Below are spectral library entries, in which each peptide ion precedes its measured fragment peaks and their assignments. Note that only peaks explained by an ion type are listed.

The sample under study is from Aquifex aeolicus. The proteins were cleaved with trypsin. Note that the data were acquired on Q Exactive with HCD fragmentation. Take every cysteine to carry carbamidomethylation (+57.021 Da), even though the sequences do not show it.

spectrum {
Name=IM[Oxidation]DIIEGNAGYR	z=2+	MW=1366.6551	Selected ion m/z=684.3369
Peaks
• 175.119 Th, 29 "y1"
• 197.129 Th, 29 "b2-CH4SO"
• 261.125 Th, 25 "b2"
• 376.152 Th, 57 "b3"
• 395.204 Th, 45 "y3"
• 489.233 Th, 25 "b4"
• 637.299 Th, 29 "y6"
• 766.345 Th, 60 "y7"
• 879.433 Th, 100 "y8"
• 1107.545 Th, 89 "y10"
}
Est. probability: 99%

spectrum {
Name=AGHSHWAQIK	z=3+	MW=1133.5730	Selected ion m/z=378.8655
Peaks
• 159.092 Th, 100 "imm W"
• 260.197 Th, 42 "y2"
• 314.677 Th, 27 "y5-NH3++"
• 336.179 Th, 25 "y8+++"
• 338.651 Th, 23 "b6++"
• 353.156 Th, 10 "b4"
• 355.187 Th, 24 "y9+++"
• 370.244 Th, 9 "y3-H2O"
• 371.229 Th, 10 "y3-NH3"
• 374.169 Th, 34 "b7++"
• 386.183 Th, 16 "internal WAQ"
• 388.257 Th, 8 "y3"
• 391.720 Th, 13 "y6++"
• 419.181 Th, 15 "internal GHSH"
• 435.234 Th, 14 "y7++"
• 438.204 Th, 11 "b8++"
• 459.293 Th, 57 "y4"
• 472.213 Th, 10 "b5-H2O"
• 503.767 Th, 7 "y8++"
• 523.246 Th, 7 "internal HWAQ"
• 645.373 Th, 37 "y5"
• 676.299 Th, 13 "b6"
• 747.334 Th, 19 "b7"
• 782.436 Th, 14 "y6"
• 869.465 Th, 13 "y7"
• 875.398 Th, 11 "b8"
}
Est. probability: 99%

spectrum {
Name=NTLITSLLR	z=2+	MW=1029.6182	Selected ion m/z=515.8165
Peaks
• 158.092 Th, 1 "y1-NH3"
• 175.119 Th, 10 "y1"
• 187.144 Th, 7 "internal TL-CO"
• 188.103 Th, 26 "a2"
• 197.128 Th, 2 "internal TL-H2O"
• 198.087 Th, 17 "b2-H2O"
• 199.071 Th, 2 "b2-NH3"
• 199.180 Th, 6 "internal LI-CO"
• 201.124 Th, 4 "internal SL"
• 215.139 Th, 5 "internal TL"
• 216.098 Th, 35 "b2"
• 227.175 Th, 2 "internal LI"
• 271.176 Th, 3 "y2-NH3"
• 284.158 Th, 7 "internal ITS-H2O"
• 288.202 Th, 3 "y2"
• 295.186 Th, 1 "y5++"
• 301.187 Th, 5 "a3"
• 302.168 Th, 1 "internal ITS"
• 311.171 Th, 18 "b3-H2O"
• 328.223 Th, 1 "internal TLI"
• 329.181 Th, 16 "b3"
• 384.259 Th, 1 "y3-NH3"
• 401.284 Th, 3 "y3"
• 415.254 Th, 3 "internal LITS"
• 442.266 Th, 2 "b4"
• 488.319 Th, 15 "y4"
• 506.810 Th, 2 "prec-H2O++"
• 571.356 Th, 2 "y5-H2O"
• 572.344 Th, 2 "y5-NH3"
• 589.366 Th, 84 "y5"
• 685.430 Th, 2 "y6-NH3"
• 702.450 Th, 100 "y6"
• 797.519 Th, 2 "y7-H2O"
• 815.534 Th, 70 "y7"
• 916.579 Th, 3 "y8"
}
Est. probability: 99%

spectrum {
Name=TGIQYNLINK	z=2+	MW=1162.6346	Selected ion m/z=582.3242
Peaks
• 159.076 Th, 34 "b2"
• 261.156 Th, 71 "y2"
• 272.160 Th, 30 "b3"
• 299.172 Th, 11 "internal GIQ"
• 374.240 Th, 35 "y3"
• 391.195 Th, 18 "internal YNL"
• 487.324 Th, 20 "y4"
• 601.363 Th, 39 "y5"
• 764.430 Th, 100 "y6"
• 773.382 Th, 23 "b7-NH3"
• 875.471 Th, 57 "y7-NH3"
• 892.484 Th, 90 "y7"
• 1062.604 Th, 13 "y9"
}
Est. probability: 99%